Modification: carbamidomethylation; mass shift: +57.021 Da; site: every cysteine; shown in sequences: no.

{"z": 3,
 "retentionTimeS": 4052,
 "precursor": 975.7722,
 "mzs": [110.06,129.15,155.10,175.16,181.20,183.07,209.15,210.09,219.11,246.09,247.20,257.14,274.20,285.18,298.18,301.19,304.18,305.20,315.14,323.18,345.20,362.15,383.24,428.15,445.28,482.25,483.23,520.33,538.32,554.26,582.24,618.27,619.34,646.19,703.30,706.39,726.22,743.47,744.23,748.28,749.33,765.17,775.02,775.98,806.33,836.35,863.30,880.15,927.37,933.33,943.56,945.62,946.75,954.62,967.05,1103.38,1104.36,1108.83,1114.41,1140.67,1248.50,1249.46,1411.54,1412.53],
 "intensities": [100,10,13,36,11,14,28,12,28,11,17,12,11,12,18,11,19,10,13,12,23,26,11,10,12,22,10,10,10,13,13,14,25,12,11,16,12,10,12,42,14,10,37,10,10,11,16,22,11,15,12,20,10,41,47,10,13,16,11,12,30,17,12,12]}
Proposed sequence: M[Oxidation]VDFHGWM[Oxidation]MPLHYGSQLDEHHAVR
Reliability: more likely than not, 80%
Alternatives: M[Oxidation]VDFHGWMM[Oxidation]PLHYGSQLDEHHAVR - less likely, 20%
The doubt is over which residue is modified.
Interpreted peaks for the first candidate:
immonium H 110.06
y1 175.16
a2 219.11
b2 247.20
y2-NH3 257.14
y2 274.20
y3 345.20
b3 362.15
b7++ 445.28
y4 482.25
y4 M+1 483.23
a5 618.27
y5 619.34
b5 646.19
b6 703.30
y12++ 706.39
y6 748.28
y6 M+1 749.33
y13++ 775.02
y7 863.30
y15++ 880.15
y16++ 945.62
y9 1104.36
y19++ 1140.67
y11 1248.50
y11 M+1 1249.46
y12 1411.54
y12 M+1 1412.53

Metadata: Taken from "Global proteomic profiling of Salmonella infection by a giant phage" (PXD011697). Taxonomy: Salmonella phage SPN3US. Experimental condition: material: cells; medium: M9CA medium with glucose. Digestion of the proteins employed trypsin. Instrument used: Orbitrap Fusion Lumos. MS2 resolution: low (0.5 m/z tolerance).